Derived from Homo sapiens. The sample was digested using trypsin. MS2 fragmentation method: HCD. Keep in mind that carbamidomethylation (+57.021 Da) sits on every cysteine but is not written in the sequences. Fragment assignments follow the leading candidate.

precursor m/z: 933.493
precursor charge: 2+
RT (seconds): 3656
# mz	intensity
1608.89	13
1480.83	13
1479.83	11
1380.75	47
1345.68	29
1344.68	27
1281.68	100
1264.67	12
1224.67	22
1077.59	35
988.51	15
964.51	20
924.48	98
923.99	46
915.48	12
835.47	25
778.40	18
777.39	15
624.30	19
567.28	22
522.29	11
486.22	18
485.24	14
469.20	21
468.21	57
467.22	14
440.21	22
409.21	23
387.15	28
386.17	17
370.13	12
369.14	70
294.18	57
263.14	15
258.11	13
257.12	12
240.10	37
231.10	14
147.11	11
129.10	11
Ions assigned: y(1) +K 147.11, y(2) +F 294.18, y(3) +D 409.21, y(4) +I 522.29, y(7) +ANK 835.47, y(8) +E 964.51, y(9) +L 1077.59, y(10) +F 1224.67, y(11) +G 1281.68, y(12) +V 1380.75, y(13) +V 1479.83, b(2) +QQ 257.12, b(3) +E 386.17, b(4) +V 485.24, y(1)-18 129.10, y(11)-17 1264.67, b(2)-17 240.10, b(3)-17 369.14, b(4)-18 467.22, b(4)-17 468.21, b(5)-17 567.28, b(6)-17 624.30, b(14)-18^2+ 777.39, p-18^2+ 923.99, p-17^2+ 924.48, int(QE) 258.11, y(13) isotope 1480.83
Top hit: QQEVVGFLEANKIDFK with an M+1 precursor (0.85)
Mods: none; Chemical formula: C85H133N21O26; Intensity explained: 77%; Bond coverage: 12 of 15; Source protein: SH3 domain-binding glutamic acid-rich protein (SH3BGR, P55822); Organism: Homo sapiens; Residues whose order the peaks leave open: A10-K12